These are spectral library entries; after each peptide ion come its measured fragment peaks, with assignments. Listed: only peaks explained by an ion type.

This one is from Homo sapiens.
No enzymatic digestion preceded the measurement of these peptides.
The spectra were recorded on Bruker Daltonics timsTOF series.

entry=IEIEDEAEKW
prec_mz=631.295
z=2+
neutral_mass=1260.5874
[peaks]
#1 x:215.14; ab:341; assignment:a2
#2 x:243.13; ab:573; assignment:b2
#3 x:316.11; ab:207; assignment:internal DEA
#4 x:333.19; ab:652; assignment:y2
#5 x:356.21; ab:343; assignment:b3
#6 x:445.15; ab:267; assignment:internal EDEA
#7 x:462.22; ab:400; assignment:y3
#8 x:485.26; ab:273; assignment:b4
#9 x:487.20; ab:237; assignment:internal EIED
#10 x:510.23; ab:481; assignment:y8^2
#11 x:533.26; ab:866; assignment:y4
#12 x:574.76; ab:201; assignment:y9^2
#13 x:622.30; ab:350; assignment:parent-18^2
#14 x:662.30; ab:742; assignment:y5
#15 x:701.34; ab:317; assignment:a6
#16 x:729.33; ab:201; assignment:b6
#17 x:759.32; ab:188; assignment:y6-18
#18 x:777.34; ab:3049; assignment:y6
#19 x:800.37; ab:263; assignment:b7
#20 x:888.38; ab:501; assignment:y7-18
#21 x:906.38; ab:5903; assignment:y7
#22 x:929.41; ab:904; assignment:b8
#23 x:1001.45; ab:492; assignment:y8-18
#24 x:1019.46; ab:9999; assignment:y8
#25 x:1057.49; ab:265; assignment:b9
#26 x:1130.49; ab:544; assignment:y9-18
#27 x:1148.51; ab:4731; assignment:y9
#28 x:1261.59; ab:1099; assignment:parent
Est. probability: 0.99

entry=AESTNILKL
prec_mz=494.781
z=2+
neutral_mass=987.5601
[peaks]
#1 x:260.19; ab:1272; assignment:y2
#2 x:285.11; ab:341; assignment:internal STN-18
#3 x:303.12; ab:649; assignment:internal STN
#4 x:373.28; ab:785; assignment:y3
#5 x:416.21; ab:1280; assignment:internal STNI
#6 x:432.17; ab:232; assignment:internal ESTN
#7 x:485.19; ab:315; assignment:b5-18
#8 x:486.35; ab:511; assignment:y4
#9 x:583.37; ab:305; assignment:y5-17
#10 x:588.30; ab:412; assignment:a6
#11 x:598.28; ab:835; assignment:b6-18
#12 x:600.40; ab:1387; assignment:y5
#13 x:616.29; ab:591; assignment:b6
#14 x:683.44; ab:633; assignment:y6-18
#15 x:701.45; ab:2093; assignment:y6
#16 x:711.36; ab:556; assignment:b7-18
#17 x:770.47; ab:502; assignment:y7-18
#18 x:788.48; ab:9999; assignment:y7
#19 x:857.46; ab:311; assignment:b8
#20 x:917.52; ab:1534; assignment:y8
Est. probability: 0.99

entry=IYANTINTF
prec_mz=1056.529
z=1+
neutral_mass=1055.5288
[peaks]
#1 x:277.15; ab:893; assignment:b2
#2 x:348.19; ab:1421; assignment:b3
#3 x:349.15; ab:2164; assignment:internal YAN
#4 x:381.17; ab:1285; assignment:y3
#5 x:400.21; ab:1465; assignment:internal ANTI
#6 x:450.20; ab:3188; assignment:internal YANT
#7 x:462.23; ab:2021; assignment:b4
#8 x:477.23; ab:713; assignment:y4-17
#9 x:535.28; ab:3401; assignment:a5
#10 x:545.27; ab:7597; assignment:b5-18
#11 x:563.28; ab:9999; assignment:b5
#12 x:578.28; ab:1374; assignment:y5-17
#13 x:595.29; ab:740; assignment:y5
#14 x:648.37; ab:1422; assignment:a6
#15 x:658.35; ab:5273; assignment:b6-18
#16 x:659.34; ab:1700; assignment:b6-17
#17 x:676.36; ab:4646; assignment:b6
#18 x:692.32; ab:1127; assignment:y6-17
#19 x:709.35; ab:943; assignment:y6
#20 x:773.39; ab:1695; assignment:b7-17
#21 x:780.37; ab:942; assignment:y7
#22 x:790.39; ab:1100; assignment:b7
#23 x:873.44; ab:749; assignment:b8-18
#24 x:874.43; ab:1460; assignment:b8-17
#25 x:891.45; ab:2944; assignment:b8
#26 x:1038.50; ab:1758; assignment:parent-18
Est. probability: 0.99

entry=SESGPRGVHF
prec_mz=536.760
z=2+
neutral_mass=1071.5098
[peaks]
#1 x:303.14; ab:567; assignment:y2
#2 x:402.22; ab:165; assignment:y3
#3 x:527.76; ab:607; assignment:parent-18^2
#4 x:614.28; ab:262; assignment:b6
#5 x:671.30; ab:536; assignment:b7
#6 x:712.39; ab:238; assignment:y6
#7 x:742.38; ab:3552; assignment:a8
#8 x:769.41; ab:914; assignment:y7
#9 x:770.37; ab:5786; assignment:b8
#10 x:838.43; ab:435; assignment:y8-18
#11 x:839.41; ab:630; assignment:y8-17
#12 x:856.44; ab:3994; assignment:y8
#13 x:879.44; ab:2624; assignment:a9
#14 x:889.42; ab:338; assignment:b9-18
#15 x:907.43; ab:3112; assignment:b9
#16 x:985.49; ab:627; assignment:y9
#17 x:1072.51; ab:9999; assignment:parent
Est. probability: 0.99

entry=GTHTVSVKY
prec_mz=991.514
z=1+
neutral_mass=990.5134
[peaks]
#1 x:239.11; ab:358; assignment:internal TH
#2 x:296.13; ab:621; assignment:b3
#3 x:338.18; ab:453; assignment:internal HTV
#4 x:369.19; ab:236; assignment:a4
#5 x:379.16; ab:1858; assignment:b4-18
#6 x:397.18; ab:2739; assignment:b4
#7 x:414.27; ab:240; assignment:internal VSVK
#8 x:468.26; ab:734; assignment:a5
#9 x:478.24; ab:5078; assignment:b5-18
#10 x:496.25; ab:5488; assignment:b5
#11 x:555.28; ab:440; assignment:a6
#12 x:565.27; ab:4995; assignment:b6-18
#13 x:583.28; ab:4499; assignment:b6
#14 x:595.34; ab:1013; assignment:y5
#15 x:654.35; ab:2031; assignment:a7
#16 x:664.33; ab:9999; assignment:b7-18
#17 x:678.38; ab:218; assignment:y6-18
#18 x:682.35; ab:5522; assignment:b7
#19 x:696.39; ab:485; assignment:y6
#20 x:793.43; ab:857; assignment:b8-17
#21 x:810.44; ab:4697; assignment:b8
#22 x:833.45; ab:820; assignment:y7
#23 x:934.50; ab:353; assignment:y8
#24 x:973.50; ab:4282; assignment:parent-18
Est. probability: 0.99